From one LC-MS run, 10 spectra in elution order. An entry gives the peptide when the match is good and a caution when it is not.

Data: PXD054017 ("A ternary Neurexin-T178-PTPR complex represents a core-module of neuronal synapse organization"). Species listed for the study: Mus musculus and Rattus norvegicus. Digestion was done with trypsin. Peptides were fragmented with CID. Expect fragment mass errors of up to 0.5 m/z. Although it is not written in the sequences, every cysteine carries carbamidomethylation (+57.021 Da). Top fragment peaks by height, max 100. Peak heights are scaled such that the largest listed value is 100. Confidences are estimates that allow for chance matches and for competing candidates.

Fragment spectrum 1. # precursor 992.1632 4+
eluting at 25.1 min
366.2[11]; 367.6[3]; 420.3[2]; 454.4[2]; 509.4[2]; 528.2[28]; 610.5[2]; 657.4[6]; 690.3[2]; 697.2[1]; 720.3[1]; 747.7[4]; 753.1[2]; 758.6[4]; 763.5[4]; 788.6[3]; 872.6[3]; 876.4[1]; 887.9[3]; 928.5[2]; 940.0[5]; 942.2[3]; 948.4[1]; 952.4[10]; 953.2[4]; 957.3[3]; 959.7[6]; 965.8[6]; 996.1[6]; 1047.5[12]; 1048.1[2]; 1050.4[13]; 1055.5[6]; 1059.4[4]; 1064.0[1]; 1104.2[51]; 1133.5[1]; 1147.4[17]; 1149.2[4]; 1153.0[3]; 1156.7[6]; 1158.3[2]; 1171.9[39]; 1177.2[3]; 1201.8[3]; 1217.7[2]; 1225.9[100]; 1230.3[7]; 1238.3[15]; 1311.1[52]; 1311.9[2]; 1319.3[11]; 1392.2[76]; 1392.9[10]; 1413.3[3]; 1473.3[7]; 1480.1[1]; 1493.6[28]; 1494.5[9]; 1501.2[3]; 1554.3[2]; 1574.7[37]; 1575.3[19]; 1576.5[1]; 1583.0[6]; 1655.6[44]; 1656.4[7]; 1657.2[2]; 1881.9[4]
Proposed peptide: none found
Precursor neutral mass: 3964.624 Da

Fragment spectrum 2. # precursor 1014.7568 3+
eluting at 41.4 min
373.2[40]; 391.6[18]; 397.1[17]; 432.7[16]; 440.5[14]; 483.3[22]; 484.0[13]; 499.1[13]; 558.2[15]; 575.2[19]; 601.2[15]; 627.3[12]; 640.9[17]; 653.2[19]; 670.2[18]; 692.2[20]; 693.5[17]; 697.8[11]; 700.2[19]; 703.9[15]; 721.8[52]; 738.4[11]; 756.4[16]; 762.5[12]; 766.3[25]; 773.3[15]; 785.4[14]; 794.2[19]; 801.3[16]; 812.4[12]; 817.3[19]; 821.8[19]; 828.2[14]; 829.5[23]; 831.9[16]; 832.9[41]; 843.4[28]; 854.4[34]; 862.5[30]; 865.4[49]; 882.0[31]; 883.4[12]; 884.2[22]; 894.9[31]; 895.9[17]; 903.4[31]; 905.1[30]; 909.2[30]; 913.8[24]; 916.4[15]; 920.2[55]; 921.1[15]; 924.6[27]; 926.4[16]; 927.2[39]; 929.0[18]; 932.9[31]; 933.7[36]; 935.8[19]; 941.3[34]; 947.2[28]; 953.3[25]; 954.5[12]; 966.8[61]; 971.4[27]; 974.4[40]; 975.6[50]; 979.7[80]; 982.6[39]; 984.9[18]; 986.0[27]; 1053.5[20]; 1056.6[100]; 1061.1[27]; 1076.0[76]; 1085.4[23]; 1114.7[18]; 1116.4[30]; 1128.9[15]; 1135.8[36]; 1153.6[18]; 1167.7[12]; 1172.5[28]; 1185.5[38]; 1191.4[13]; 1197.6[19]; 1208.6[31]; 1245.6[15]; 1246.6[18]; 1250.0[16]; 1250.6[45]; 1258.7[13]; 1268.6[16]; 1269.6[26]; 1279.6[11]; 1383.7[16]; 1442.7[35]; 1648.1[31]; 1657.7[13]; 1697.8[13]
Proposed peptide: unassigned
Precursor neutral mass: 3041.249 Da

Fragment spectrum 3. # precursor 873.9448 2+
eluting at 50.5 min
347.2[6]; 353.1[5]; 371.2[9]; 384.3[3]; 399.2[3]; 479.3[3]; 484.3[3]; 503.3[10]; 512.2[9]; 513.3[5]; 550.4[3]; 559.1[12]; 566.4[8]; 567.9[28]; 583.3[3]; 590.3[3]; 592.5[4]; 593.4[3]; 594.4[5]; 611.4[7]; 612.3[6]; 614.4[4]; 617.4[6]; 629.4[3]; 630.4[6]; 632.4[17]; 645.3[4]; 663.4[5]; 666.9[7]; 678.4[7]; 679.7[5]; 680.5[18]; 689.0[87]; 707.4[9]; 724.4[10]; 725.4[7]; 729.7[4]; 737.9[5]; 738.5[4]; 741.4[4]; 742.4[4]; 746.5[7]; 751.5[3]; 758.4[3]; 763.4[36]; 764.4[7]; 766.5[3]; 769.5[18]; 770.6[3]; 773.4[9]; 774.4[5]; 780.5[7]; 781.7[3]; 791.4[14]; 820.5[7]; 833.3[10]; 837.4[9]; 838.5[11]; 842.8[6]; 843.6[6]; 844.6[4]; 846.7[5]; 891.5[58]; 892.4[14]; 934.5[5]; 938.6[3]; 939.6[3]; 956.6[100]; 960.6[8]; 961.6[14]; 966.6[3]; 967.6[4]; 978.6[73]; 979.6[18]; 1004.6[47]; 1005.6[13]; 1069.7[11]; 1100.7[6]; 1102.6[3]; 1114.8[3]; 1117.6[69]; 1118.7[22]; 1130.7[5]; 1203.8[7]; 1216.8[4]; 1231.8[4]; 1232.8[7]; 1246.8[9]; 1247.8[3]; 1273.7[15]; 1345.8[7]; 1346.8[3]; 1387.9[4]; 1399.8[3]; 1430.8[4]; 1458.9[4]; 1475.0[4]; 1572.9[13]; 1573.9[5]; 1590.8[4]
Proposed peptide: no confident match
Precursor neutral mass: 1745.875 Da

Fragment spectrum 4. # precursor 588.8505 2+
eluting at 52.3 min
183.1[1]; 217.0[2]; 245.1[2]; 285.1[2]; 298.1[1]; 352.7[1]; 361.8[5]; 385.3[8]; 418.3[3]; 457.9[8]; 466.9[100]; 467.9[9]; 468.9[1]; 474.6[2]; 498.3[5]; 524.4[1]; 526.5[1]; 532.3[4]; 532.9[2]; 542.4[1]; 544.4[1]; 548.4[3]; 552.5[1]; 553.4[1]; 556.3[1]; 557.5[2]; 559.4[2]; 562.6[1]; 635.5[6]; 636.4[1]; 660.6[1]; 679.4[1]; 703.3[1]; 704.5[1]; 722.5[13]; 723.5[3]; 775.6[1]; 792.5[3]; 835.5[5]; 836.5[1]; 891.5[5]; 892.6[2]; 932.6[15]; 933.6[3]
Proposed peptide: LMPLSHLPLR
Chance of being right: 99%
Could also be: n/a
Modifications: none
Calculated mass: 1175.6849 Da
Bond coverage: 7 of 9
Precursor neutral mass: 1175.686 Da
Marked peaks: 217.0 a2, 361.8 y6++, 385.3 y3, 418.3 y7++, 457.9 y8-H2O++, 466.9 y8++, 498.3 y4, 532.3 y9++, 635.5 y5, 636.4 y5 isotope, 679.4 b6, 722.5 y6, 723.5 y6 isotope, 792.5 b7, 835.5 y7, 836.5 y7 isotope, 932.6 y8, 933.6 y8 isotope

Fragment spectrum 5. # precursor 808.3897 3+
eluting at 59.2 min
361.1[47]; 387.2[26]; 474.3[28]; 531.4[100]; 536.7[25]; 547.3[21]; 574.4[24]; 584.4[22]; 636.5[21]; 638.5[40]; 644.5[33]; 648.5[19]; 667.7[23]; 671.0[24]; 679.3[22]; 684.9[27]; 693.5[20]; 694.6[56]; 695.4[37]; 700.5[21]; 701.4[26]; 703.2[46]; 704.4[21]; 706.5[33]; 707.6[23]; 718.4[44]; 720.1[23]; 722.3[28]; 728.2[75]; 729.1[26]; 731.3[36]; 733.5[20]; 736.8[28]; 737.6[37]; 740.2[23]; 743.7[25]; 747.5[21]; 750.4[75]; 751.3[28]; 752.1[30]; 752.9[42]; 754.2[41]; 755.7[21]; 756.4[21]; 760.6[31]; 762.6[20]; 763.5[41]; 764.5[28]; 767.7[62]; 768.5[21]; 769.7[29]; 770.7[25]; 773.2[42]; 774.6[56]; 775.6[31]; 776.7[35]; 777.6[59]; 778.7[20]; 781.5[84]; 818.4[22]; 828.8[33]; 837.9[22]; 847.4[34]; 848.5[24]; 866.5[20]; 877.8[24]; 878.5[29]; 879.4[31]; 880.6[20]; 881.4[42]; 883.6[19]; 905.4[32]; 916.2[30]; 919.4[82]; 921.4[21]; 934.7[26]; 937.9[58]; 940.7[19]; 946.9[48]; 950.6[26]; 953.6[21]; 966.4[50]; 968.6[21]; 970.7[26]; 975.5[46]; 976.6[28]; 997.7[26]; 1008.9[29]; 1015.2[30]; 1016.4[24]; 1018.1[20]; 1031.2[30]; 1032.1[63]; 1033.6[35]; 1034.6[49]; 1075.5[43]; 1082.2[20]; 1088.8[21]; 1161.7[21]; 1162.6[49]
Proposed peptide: CLVVCDSSPSGDGAVTSSLGISVR
Chance of being right: 99%
Could also be: n/a
Modifications: only the fixed ones
Calculated mass: 2422.1468 Da
Bond coverage: 10 of 23
Precursor neutral mass: 2422.147 Da
Marked peaks: 361.1 y3, 474.3 y4, 531.4 y5, 644.5 y6, 667.7 b13++, 703.2 b14++ or y15++, 731.3 y7, 752.1 y16++, 752.9 b15++, 818.4 y8, 919.4 y9, 921.4 b8, 946.9 b19++, 975.5 b20++, 1032.1 b21++, 1075.5 y22++ or b22++, 1162.6 b11

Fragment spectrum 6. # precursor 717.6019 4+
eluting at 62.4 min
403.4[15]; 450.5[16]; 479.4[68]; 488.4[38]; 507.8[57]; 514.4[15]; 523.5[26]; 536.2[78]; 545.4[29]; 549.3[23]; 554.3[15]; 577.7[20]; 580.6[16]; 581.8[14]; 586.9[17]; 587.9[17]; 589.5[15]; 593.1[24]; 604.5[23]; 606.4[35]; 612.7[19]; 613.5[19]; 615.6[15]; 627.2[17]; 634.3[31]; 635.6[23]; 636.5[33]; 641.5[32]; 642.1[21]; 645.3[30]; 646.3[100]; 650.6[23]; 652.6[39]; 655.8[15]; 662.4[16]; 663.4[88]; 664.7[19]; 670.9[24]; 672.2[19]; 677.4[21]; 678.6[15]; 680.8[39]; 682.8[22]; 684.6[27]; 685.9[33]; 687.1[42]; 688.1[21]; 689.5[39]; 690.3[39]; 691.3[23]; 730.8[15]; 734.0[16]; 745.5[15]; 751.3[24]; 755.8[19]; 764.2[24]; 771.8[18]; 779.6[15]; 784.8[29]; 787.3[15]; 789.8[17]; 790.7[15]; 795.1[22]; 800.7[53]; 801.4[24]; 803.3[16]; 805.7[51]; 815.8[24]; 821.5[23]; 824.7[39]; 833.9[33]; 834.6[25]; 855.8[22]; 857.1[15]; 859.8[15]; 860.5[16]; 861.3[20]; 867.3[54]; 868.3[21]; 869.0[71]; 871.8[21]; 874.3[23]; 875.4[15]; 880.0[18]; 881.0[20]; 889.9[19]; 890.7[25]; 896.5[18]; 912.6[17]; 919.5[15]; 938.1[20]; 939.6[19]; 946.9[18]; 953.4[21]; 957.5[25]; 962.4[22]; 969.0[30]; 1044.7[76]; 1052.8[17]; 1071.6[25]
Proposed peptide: YSTVFLALDRDPAESIGGPGGTGGGGSGGSK
Chance of being right: 90%
Could also be: n/a
Modifications: none
Calculated mass: 2866.3733 Da
Bond coverage: 10 of 30
Precursor neutral mass: 2866.378 Da
Marked peaks: 488.4 y13++, 545.4 y15++, 549.3 y7, 606.4 y8, 641.5 b11++, 645.3 y17++ or y9-H2O, 663.4 y9, 745.5 y19++, 764.2 y10, 821.5 y11, 833.9 b15++, 889.9 b16++, 946.9 b18++, 1052.8 b21++

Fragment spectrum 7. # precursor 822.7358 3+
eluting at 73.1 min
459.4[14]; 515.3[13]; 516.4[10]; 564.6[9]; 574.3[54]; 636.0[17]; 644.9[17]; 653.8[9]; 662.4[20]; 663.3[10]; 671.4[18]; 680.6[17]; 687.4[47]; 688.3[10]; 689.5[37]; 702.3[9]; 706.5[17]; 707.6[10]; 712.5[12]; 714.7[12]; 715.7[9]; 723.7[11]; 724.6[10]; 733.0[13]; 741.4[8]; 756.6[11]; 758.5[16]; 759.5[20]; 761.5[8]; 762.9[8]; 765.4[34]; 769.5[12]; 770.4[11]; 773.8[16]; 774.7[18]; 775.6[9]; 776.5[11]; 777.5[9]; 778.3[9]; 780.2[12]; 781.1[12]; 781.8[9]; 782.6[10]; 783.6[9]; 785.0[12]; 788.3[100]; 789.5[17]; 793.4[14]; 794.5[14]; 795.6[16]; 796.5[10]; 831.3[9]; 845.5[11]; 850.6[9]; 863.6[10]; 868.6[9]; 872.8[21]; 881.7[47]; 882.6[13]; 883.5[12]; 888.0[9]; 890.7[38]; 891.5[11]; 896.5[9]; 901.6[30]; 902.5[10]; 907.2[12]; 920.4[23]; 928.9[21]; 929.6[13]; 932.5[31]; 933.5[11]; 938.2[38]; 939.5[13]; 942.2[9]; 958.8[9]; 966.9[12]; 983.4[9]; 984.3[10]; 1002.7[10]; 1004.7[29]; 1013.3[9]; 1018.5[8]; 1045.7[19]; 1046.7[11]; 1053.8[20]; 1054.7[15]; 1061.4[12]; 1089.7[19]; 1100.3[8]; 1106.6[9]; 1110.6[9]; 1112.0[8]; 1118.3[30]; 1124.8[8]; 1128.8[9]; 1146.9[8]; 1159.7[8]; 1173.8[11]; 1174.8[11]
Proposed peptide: NHEGGLSTSEFFASTLTLDNLGR
Chance of being right: 99%
Could also be: n/a
Modifications: none
Calculated mass: 2465.1823 Da
Bond coverage: 9 of 22
Precursor neutral mass: 2465.186 Da
Marked peaks: 459.4 y4, 574.3 y5, 687.4 y6, 688.3 y6 isotope, 689.5 b13++, 733.0 b14++, 788.3 y7, 789.5 y7 isotope, 881.7 b17-H2O++, 890.7 b17++, 901.6 y8, 902.5 y8 isotope, 938.2 b18-H2O++, 1002.7 y9, 1004.7 b19++, 1089.7 y10, 1118.3 b21++, 1146.9 b22++

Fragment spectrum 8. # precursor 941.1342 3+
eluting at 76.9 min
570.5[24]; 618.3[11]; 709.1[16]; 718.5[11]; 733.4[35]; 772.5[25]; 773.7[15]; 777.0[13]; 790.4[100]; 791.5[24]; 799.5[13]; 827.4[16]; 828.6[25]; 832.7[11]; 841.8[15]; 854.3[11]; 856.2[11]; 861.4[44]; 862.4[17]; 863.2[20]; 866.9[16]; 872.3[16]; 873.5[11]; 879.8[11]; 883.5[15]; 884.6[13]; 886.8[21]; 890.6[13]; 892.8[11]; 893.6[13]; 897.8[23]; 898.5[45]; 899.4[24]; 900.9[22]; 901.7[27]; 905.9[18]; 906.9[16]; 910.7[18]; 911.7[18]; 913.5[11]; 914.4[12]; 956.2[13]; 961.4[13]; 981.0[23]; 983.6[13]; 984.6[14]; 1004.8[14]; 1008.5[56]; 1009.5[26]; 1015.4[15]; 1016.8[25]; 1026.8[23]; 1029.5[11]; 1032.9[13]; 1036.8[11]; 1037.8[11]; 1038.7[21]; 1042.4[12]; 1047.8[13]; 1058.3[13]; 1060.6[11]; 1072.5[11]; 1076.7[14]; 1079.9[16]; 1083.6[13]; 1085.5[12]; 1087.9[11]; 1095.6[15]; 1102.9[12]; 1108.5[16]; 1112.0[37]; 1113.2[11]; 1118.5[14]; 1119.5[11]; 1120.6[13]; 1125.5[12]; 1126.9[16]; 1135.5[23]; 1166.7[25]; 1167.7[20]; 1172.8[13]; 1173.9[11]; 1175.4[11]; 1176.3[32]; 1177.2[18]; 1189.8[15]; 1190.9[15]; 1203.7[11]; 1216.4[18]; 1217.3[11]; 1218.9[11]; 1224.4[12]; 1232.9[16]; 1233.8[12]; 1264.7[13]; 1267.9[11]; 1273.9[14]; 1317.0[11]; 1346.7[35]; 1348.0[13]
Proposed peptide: [-17.0265]-QTIQVSLMQNGYPVISAFAGDQDVTR
Chance of being right: 90%
Could also be: n/a
Modifications: cyclisation to pyroglutamate on the N-terminus
Calculated mass: 2820.3752 Da
Bond coverage: 8 of 25
Precursor neutral mass: 2820.381 Da
Marked peaks: 618.3 y5, 733.4 y6, 790.4 y7, 791.5 y7 isotope, 828.6 b15++, 861.4 y8, 862.4 y8 isotope, 898.5 b17-H2O++, 981.0 b18++, 1008.5 y9, 1009.5 y9 isotope, 1016.8 b19++, 1273.9 b24++, 1346.7 b12

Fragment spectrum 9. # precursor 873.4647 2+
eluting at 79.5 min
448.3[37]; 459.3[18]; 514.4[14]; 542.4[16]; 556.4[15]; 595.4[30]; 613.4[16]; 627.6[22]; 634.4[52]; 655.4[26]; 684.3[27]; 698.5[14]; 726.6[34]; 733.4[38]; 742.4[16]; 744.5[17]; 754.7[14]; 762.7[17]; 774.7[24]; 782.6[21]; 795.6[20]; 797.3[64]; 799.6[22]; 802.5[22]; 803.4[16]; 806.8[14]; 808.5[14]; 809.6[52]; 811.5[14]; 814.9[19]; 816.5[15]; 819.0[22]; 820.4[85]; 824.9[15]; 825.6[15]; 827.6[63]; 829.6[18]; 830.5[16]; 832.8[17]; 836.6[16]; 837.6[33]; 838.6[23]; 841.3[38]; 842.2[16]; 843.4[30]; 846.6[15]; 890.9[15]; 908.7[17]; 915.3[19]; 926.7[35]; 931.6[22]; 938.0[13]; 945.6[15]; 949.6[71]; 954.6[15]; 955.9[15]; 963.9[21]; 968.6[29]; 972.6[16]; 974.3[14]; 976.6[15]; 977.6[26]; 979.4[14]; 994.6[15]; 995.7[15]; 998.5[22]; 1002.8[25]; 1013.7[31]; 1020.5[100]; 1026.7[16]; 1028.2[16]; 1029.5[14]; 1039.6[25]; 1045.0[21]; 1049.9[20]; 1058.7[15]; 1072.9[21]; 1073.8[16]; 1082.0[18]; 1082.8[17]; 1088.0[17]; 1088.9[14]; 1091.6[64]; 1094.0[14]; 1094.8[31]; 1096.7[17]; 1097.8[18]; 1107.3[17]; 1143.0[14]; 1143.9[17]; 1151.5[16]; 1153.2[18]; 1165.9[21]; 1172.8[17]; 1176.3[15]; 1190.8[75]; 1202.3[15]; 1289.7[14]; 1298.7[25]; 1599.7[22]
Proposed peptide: IMVLVVAAESVWGDEK
Chance of being right: 99%
Could also be: n/a
Modifications: none
Calculated mass: 1744.9070 Da
Bond coverage: 10 of 15
Source protein: Gap junction beta-1 protein (Gjb1, P28230)
Taxon: Mus musculus
Precursor neutral mass: 1744.915 Da
Marked peaks: 448.3 y4, 556.4 b5, 627.6 a6, 634.4 y5, 655.4 b6, 698.5 a7, 726.6 b7, 733.4 y6, 797.3 b8, 820.4 y7, 908.7 b9-H2O, 926.7 b9, 949.6 y8, 995.7 b10-H2O, 1013.7 b10, 1020.5 y9, 1091.6 y10, 1094.8 b11-H2O, 1190.8 y11, 1289.7 y12, 1298.7 b12, 1599.7 b15

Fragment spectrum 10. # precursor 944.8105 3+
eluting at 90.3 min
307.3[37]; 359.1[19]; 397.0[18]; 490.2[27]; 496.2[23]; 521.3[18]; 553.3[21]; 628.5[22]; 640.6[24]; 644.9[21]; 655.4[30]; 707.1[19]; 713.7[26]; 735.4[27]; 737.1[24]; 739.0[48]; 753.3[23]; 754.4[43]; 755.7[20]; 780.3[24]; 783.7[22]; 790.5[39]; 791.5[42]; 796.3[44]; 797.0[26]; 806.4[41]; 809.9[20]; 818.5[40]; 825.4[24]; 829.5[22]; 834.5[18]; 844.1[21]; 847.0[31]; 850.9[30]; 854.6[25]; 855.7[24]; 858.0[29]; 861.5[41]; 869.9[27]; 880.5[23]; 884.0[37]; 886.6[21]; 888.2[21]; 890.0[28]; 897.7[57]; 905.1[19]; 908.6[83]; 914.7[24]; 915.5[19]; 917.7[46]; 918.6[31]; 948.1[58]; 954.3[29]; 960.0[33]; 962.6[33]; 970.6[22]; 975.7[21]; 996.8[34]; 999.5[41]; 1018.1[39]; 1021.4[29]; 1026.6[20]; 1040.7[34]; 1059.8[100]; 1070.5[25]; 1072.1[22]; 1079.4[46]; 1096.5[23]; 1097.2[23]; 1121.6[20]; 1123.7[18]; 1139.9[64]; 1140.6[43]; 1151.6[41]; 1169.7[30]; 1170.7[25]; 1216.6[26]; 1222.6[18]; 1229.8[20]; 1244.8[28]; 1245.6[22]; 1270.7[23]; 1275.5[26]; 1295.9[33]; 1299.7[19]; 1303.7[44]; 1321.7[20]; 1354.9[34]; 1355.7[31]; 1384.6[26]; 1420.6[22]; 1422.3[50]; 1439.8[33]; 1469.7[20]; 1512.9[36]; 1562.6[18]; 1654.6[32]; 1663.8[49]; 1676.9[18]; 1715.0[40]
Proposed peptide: no peptide assigned
Precursor neutral mass: 2831.410 Da